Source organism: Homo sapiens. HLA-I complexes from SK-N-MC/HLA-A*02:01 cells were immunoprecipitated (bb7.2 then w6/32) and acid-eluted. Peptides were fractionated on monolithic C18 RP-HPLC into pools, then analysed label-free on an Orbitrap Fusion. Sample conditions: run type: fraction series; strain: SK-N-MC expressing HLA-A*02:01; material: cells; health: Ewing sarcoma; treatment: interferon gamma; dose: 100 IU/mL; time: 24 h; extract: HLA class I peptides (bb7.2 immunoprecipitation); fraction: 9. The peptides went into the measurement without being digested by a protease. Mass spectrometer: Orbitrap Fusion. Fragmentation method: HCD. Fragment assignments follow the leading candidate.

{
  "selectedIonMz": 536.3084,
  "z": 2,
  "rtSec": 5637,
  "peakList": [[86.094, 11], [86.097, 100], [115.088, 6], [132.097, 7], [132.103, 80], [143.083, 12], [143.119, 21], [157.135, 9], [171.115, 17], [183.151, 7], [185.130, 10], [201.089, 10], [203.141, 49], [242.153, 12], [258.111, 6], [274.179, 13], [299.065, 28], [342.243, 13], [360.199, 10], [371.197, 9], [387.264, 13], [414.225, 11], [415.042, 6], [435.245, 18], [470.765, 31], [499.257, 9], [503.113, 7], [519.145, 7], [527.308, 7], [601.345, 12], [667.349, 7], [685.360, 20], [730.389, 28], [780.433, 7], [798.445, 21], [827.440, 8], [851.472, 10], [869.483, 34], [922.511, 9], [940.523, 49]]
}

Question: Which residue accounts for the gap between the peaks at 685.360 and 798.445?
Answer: The peaks are 113.085 apart, matching leucine or isoleucine (L/I) with residue mass 113.084.

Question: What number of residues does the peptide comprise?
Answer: 11 residues in total.

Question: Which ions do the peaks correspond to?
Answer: y1 (132.103), y2 (203.141), y3 (274.179), y4 (387.264), b2 (171.115), b3 (242.153), b4 (371.197), b5 (499.257), b7 (685.360), b8 (798.445), b9 (869.483), b10 (940.523), y2-H2O (185.130), b7-H2O (667.349), b8-H2O (780.433), b9-H2O (851.472), b10-H2O (922.511), a2 (143.119), parent-H2O^2 (527.308), AA-CO internal (115.088), AA internal (143.083), AE internal (201.089), EQ internal (258.111), L/I immonium (86.097)

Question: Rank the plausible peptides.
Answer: GLAEQSVLAAL
Probability: 99%

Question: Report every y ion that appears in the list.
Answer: y1, y2, y3 and y4.

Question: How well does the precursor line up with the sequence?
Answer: The m/z should be 536.3059 in theory, so the error is +4.7 ppm.